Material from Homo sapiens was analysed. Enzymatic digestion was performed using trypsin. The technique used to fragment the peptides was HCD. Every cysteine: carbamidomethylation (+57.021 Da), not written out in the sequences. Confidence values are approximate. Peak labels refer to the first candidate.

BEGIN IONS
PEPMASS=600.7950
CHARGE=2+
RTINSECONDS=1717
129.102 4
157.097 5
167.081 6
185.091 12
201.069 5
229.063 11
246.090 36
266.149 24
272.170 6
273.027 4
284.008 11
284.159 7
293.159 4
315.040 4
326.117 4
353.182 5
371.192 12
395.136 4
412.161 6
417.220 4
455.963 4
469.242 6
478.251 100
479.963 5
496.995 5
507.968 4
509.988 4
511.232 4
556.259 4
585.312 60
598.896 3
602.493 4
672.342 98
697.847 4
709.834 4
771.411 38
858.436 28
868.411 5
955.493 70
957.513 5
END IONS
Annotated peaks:
mz,ion
417.22,y3
585.31,y5
293.16,y5++
672.34,y6
771.41,y7
858.44,y8
955.49,y9
478.25,y9++
246.09,b2
469.24,y9-H2O++
229.06,b2-NH3
326.12,b3-NH3
412.16,b4-H2O
511.23,b5-H2O
157.10,internal PS-CO
167.08,internal PS-H2O
185.09,internal PS
266.15,internal PSV-H2O
284.16,internal PSV
371.19,internal PSVS
Match: MNPSVSPANQR [high]
Modified residues: none
Chemical formula: C48H81N17O17S
Theoretical neutral mass: 1199.5717 Da
Bond coverage: 6 of 10
From protein: Cyclic AMP-dependent transcription factor ATF-6 alpha (ATF6, P18850)
Location: 405-415
Order not fixed by the main ion series: M1-N2, P7-A8, N9-R11